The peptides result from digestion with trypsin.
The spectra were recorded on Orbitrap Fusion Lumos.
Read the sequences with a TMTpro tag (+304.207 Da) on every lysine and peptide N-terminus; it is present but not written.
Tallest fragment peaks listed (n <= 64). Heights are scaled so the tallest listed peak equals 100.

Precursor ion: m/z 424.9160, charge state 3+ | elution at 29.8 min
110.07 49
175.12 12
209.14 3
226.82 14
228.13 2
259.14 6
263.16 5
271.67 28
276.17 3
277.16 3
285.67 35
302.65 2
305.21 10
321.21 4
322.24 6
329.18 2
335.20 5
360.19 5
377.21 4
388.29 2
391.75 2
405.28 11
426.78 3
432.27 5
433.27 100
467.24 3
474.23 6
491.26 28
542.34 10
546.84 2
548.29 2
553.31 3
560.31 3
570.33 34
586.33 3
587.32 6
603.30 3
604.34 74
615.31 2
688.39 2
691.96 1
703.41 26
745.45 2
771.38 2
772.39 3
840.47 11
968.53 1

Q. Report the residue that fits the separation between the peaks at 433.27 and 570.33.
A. Gap of 137.06 observed, consistent with residue mass 137.06 for histidine (H).

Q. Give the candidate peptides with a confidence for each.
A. QHVLNTTR
Certainty: 99%

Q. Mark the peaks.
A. y1 = 175.12 | y2 = 276.17 | y3 = 377.21 | y4 = 491.26 | y5 = 604.34 | y6 = 703.41 | y7 = 840.47 | b1 = 433.27 | b2 = 570.33 | b2++ = 285.67 | b3++ = 335.20 | b4++ = 391.75 | y2-NH3 = 259.14 | y3-NH3 = 360.19 | y4-NH3 = 474.23 | y5-H2O = 586.33 | y5-NH3 = 587.32 | b2-NH3 = 553.31 | b2-NH3++ = 277.16 | a1 = 405.28 | a2 = 542.34 | int LN = 228.13 | int LNT = 329.18 | imm H = 110.07 | cleaved tag = 305.21

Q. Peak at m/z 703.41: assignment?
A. You are looking at y6 at m/z 703.41, which corresponds to the last 6 residues (VLNTTR), charge 1+.

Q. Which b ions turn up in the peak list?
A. b1, b2, b3 and b4.

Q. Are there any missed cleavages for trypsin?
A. No missed cleavages.